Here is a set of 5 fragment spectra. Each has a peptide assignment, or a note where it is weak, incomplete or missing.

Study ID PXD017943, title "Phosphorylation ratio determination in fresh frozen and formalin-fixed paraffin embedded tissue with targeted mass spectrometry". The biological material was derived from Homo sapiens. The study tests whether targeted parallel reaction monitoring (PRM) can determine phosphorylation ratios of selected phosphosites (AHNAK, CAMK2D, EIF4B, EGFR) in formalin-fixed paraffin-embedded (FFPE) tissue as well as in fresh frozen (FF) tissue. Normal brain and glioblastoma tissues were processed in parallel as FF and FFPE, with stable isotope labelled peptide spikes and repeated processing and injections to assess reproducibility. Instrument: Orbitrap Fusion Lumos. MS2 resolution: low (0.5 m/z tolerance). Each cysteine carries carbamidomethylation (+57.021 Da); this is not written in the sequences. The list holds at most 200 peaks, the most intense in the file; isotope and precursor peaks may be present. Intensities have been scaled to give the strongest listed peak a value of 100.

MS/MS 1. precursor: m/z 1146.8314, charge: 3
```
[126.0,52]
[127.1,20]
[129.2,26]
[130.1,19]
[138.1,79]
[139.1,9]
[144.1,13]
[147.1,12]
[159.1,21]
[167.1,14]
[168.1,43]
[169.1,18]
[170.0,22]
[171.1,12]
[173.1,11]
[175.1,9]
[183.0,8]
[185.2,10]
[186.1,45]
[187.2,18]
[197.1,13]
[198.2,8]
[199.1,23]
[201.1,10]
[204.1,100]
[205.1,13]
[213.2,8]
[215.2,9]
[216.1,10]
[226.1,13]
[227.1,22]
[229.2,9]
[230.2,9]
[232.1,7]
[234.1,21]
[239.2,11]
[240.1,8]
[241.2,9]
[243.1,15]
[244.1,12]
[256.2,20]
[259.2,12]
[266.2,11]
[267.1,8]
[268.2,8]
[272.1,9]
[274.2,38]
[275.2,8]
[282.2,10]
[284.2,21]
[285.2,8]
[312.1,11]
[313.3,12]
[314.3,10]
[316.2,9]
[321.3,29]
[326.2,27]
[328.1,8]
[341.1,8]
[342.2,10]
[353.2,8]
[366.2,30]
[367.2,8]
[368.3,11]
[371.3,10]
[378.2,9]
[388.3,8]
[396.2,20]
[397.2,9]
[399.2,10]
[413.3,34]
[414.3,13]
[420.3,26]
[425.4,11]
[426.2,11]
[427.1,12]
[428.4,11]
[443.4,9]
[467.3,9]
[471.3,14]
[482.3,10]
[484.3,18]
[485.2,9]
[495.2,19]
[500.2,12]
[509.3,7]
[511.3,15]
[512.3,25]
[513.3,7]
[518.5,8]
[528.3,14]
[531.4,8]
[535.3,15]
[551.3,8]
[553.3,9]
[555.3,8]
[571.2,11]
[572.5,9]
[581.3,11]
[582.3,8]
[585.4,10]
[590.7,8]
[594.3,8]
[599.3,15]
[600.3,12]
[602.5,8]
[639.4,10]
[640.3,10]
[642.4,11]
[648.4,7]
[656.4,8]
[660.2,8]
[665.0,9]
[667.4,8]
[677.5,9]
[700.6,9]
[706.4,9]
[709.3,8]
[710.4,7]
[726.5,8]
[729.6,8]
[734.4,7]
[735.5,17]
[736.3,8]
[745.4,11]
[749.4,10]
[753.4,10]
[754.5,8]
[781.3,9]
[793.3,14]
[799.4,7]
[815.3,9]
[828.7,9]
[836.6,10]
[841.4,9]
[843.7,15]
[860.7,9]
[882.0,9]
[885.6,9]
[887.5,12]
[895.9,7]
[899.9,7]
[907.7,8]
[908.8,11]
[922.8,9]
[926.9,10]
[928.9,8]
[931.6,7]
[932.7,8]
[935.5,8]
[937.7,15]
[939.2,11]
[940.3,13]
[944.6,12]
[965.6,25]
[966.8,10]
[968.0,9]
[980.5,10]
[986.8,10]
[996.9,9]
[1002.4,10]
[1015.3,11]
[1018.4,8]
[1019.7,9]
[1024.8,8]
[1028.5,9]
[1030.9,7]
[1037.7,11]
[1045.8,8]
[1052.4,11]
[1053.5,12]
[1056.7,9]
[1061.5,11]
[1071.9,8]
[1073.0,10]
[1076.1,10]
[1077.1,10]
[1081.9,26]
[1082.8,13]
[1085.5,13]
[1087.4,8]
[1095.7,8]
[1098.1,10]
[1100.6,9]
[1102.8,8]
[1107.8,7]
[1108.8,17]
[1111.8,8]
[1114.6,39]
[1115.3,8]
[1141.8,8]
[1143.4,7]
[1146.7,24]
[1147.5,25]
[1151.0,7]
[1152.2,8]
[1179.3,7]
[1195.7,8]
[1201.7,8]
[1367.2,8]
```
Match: unidentified

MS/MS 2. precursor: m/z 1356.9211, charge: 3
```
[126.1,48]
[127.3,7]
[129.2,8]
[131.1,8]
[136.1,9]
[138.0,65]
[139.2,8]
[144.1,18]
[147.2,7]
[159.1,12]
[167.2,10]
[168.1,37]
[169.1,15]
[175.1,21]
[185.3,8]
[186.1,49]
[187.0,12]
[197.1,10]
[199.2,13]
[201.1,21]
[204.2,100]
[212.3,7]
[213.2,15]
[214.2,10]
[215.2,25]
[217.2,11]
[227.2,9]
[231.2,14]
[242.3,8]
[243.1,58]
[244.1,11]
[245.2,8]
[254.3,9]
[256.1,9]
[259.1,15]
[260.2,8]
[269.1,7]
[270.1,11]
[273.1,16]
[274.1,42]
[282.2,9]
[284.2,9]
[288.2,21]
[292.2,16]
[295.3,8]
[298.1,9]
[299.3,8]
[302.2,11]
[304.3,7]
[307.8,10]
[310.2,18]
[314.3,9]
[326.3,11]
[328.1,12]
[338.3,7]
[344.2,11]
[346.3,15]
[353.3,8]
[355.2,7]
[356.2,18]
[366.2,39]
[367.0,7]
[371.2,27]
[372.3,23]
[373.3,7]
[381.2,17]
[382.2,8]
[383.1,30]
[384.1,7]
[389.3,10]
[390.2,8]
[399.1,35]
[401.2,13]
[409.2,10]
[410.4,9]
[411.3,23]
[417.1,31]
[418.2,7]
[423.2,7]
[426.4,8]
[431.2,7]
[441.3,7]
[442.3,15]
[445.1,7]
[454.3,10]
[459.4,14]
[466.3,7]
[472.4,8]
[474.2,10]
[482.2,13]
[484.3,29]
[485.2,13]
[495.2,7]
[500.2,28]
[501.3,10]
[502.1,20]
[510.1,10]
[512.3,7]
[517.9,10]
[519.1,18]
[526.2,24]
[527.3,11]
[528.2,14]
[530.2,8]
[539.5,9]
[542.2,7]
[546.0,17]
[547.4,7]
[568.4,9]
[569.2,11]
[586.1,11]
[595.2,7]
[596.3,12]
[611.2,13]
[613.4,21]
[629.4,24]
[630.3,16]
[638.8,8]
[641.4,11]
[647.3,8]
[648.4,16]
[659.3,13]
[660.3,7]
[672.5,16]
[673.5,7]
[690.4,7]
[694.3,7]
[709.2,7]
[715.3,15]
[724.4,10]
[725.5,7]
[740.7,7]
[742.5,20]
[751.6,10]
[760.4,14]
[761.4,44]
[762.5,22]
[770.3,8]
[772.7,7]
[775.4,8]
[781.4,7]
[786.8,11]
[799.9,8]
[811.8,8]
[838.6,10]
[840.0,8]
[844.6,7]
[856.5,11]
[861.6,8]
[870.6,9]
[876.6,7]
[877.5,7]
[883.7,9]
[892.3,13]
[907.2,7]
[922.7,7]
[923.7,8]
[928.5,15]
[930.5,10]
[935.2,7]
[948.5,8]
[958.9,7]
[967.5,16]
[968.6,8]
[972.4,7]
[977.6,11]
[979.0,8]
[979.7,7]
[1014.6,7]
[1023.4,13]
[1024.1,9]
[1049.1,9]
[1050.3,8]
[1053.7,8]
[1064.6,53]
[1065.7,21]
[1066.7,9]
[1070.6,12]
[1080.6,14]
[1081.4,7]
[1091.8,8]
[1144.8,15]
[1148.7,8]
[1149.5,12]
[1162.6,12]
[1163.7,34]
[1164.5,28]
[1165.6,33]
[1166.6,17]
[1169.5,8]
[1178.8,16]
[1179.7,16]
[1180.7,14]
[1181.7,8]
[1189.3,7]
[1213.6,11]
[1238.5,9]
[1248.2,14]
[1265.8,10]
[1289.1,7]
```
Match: unassigned

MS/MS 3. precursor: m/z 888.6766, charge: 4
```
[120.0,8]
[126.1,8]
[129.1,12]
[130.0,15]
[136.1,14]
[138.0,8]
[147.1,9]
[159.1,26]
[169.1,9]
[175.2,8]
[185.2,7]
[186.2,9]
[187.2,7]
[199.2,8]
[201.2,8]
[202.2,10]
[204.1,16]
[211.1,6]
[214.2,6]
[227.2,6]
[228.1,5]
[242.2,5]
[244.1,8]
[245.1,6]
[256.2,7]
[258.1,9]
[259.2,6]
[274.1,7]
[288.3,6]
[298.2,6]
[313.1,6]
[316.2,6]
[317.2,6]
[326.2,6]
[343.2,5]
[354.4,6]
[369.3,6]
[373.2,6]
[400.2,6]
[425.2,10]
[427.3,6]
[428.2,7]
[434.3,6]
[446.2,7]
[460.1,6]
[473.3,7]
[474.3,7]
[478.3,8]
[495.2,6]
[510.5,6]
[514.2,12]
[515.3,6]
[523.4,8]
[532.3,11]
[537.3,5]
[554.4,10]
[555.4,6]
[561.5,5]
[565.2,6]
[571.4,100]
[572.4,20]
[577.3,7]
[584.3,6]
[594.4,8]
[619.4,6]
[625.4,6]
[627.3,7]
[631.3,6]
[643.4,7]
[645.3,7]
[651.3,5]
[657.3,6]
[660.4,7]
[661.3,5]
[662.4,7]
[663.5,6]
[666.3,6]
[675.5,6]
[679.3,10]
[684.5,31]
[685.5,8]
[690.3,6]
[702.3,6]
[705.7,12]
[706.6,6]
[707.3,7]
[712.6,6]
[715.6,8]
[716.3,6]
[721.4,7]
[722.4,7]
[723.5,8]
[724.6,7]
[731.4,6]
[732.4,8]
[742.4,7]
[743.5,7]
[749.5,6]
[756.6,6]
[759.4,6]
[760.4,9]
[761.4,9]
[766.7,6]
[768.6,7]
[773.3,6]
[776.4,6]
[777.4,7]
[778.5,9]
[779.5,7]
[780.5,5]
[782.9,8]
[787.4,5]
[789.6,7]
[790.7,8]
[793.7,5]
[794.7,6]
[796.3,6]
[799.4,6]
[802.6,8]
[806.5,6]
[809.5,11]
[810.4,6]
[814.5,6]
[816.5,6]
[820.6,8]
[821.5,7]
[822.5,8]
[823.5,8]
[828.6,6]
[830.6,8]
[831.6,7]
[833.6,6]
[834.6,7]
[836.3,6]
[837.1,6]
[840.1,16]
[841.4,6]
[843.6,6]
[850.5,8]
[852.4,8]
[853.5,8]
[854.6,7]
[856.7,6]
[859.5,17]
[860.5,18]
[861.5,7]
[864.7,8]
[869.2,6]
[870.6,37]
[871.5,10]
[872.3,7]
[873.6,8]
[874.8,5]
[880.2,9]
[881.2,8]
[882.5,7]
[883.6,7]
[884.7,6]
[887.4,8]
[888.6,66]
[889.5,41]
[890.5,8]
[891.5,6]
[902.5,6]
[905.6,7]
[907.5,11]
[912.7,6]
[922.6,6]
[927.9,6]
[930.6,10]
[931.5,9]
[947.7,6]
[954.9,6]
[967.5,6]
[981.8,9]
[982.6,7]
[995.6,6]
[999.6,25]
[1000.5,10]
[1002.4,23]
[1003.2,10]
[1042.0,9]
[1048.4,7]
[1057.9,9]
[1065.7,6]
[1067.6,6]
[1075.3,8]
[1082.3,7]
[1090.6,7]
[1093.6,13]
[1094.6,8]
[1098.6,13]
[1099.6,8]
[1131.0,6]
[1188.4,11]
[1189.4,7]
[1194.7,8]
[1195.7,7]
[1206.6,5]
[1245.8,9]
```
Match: WSGPLS(+79.97)LQEVDEQPQHPLHVTYAGAAVDELGK
Est. probability: 50%
Could also be: WS(+79.97)GPLSLQEVDEQPQHPLHVTYAGAAVDELGK 25%; WSGPLSLQEVDEQPQHPLHVT(+79.97)YAGAAVDELGK 20%
Too few site-determining ions to place the modification firmly.
Organism: Homo sapiens
Fragment matches, taking the likeliest candidate:
ion	m/z
y19++	1002.4
y9	859.5
y2	204.1
y1-NH3	130.0
Y immonium	136.1
y11	1093.6
y22++	1188.4
b16-H3PO4++	907.5
y10	930.6
y1	147.1
y2-H2O	186.2
y11 M+1	1094.6
b7-H3PO4	723.5
y8	802.6
y6	660.4
b2	274.1
y4	446.2
y7	731.4
y3	317.2

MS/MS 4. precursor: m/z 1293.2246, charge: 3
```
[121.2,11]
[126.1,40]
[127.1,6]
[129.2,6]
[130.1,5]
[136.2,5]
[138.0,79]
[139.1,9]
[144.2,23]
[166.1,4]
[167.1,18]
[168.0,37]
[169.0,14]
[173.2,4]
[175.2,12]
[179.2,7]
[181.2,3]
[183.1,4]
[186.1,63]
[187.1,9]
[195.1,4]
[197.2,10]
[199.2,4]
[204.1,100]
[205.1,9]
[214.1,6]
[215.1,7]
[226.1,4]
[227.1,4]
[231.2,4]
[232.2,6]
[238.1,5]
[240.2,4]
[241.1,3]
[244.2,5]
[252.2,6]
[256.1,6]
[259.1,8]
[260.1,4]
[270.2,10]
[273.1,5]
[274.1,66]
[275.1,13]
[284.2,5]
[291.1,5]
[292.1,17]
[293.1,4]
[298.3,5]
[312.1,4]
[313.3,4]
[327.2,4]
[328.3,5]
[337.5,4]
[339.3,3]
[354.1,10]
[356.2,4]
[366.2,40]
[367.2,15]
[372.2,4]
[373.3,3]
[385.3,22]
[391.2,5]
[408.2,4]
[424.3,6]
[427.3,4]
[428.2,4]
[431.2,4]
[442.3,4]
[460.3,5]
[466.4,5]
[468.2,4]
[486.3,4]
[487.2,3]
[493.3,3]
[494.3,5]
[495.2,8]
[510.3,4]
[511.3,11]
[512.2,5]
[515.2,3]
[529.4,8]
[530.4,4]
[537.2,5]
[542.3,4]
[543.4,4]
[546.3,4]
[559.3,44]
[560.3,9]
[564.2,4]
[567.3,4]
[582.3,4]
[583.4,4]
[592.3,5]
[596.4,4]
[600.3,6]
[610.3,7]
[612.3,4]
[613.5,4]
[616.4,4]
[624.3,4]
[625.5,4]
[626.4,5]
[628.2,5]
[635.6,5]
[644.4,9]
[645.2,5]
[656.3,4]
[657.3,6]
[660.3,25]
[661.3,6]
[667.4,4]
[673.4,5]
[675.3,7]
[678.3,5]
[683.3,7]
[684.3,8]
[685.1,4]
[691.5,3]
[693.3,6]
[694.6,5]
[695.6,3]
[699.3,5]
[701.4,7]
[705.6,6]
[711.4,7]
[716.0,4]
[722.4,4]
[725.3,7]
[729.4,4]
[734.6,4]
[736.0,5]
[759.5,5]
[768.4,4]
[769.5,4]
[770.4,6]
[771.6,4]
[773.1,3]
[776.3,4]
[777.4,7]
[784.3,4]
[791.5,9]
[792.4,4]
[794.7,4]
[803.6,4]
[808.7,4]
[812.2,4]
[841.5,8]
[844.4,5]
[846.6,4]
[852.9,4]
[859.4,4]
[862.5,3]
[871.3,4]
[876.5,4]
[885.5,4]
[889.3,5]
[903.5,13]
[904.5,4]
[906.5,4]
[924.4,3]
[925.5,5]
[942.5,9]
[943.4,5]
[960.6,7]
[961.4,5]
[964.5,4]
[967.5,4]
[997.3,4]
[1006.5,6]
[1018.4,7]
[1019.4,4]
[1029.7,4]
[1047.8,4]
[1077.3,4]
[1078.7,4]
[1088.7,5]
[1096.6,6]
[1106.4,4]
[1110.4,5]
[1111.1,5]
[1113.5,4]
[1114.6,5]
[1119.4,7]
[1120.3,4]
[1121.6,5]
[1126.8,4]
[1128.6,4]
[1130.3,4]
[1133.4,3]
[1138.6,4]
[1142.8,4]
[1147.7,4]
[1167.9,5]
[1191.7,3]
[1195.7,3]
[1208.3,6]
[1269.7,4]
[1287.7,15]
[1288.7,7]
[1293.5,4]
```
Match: no confident match

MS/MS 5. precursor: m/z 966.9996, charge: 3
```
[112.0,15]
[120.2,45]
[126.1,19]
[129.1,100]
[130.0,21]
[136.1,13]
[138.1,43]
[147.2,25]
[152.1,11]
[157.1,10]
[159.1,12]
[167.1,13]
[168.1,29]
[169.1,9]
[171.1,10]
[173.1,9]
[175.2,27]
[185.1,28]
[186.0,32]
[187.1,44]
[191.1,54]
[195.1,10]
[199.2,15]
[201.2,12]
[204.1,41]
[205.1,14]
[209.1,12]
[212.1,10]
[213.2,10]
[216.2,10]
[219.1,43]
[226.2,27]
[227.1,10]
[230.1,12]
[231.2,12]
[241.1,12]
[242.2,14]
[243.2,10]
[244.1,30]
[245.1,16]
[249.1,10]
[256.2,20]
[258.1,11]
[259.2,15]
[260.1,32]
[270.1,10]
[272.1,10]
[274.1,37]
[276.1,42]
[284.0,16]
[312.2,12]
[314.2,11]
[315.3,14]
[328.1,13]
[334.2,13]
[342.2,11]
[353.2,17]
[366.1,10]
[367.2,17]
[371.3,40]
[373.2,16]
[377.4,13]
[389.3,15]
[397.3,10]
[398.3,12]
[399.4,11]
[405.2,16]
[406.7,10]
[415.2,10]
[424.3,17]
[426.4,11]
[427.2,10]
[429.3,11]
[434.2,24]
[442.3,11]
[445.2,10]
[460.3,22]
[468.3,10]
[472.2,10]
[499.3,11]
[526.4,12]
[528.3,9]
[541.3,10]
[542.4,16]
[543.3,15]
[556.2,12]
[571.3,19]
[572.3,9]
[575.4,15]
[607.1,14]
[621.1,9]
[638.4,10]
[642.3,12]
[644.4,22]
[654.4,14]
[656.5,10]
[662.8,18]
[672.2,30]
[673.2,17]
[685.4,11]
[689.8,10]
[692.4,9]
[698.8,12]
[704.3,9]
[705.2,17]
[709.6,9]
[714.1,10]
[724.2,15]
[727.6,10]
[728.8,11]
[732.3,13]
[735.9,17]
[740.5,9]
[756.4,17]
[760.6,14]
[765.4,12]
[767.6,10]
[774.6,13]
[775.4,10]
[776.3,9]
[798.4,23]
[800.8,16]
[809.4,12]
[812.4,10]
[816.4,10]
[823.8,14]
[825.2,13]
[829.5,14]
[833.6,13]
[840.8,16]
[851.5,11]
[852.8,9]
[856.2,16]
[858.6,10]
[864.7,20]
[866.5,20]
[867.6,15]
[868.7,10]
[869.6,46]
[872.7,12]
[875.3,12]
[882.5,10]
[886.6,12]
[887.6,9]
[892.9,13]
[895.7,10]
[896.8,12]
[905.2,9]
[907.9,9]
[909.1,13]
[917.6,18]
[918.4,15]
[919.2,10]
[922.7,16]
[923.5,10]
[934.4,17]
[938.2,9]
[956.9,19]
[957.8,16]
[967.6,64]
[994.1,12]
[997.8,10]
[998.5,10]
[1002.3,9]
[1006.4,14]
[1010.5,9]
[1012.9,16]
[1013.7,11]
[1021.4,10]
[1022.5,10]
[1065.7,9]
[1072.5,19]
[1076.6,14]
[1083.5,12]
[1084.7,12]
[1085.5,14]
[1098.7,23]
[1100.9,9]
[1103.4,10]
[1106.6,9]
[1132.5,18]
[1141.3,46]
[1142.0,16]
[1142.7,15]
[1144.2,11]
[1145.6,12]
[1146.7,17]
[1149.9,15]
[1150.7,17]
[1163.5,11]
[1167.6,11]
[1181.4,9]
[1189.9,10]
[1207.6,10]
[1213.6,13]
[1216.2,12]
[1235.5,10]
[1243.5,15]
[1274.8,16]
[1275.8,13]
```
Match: AFGESS(+79.97)TES(+79.97)DEEEEEGCGHTHCVR
Est. probability: 35%
Could also be: AFGES(+79.97)STES(+79.97)DEEEEEGCGHTHCVR 35%; AFGESST(+79.97)ES(+79.97)DEEEEEGCGHTHCVR 20%
Too few site-determining ions to place the modification firmly.
Organism: Homo sapiens
Fragment matches, taking the likeliest candidate:
ion	m/z
a2	191.1
F immonium	120.2
y2++	138.1
b2	219.1
b3	276.1
y2	274.1
y5	672.2
y1	175.2
y3	434.2
y4	571.3
y12++	735.9
y5 M+1	673.2
b4	405.2
y6	809.4
b3-H2O	258.1
y1-H2O	157.1
y4 M+1	572.3